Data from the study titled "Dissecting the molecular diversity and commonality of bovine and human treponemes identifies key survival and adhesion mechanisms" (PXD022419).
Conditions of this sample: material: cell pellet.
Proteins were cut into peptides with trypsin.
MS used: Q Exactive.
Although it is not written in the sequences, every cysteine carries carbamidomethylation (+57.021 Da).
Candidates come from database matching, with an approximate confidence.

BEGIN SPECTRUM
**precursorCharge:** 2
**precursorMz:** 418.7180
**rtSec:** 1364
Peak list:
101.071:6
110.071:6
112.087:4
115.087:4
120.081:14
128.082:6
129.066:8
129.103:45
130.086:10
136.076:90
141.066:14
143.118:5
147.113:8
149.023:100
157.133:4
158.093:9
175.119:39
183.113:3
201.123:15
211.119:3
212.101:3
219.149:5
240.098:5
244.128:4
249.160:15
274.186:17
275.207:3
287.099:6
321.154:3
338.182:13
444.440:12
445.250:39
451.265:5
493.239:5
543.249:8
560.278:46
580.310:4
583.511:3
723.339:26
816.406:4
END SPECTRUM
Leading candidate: IYDGNVR, 0.99
Mods: none; Precursor error: +3.1 ppm; Intensity explained: 48%; Bonds covered: 5 of 6; Protein: Putative sugar transporter subunit: ATP-binding component of ABC superfamily transporter (ycjV, A0A0B7H0P6); Position in protein: 12-18; Stretches of unproven order: G4-N5
Identified fragments: 175.119 -> y_1 +R | 274.186 -> y_2 +V | 445.250 -> y_4 +GN | 560.278 -> y_5 +D | 723.339 -> y_6 +Y | 158.093 -> y_1-NH3 | 543.249 -> y_5-NH3 | 249.160 -> a_2 | 287.099 -> int. DGN | 112.087 -> immonium R-NH3 | 136.076 -> immonium Y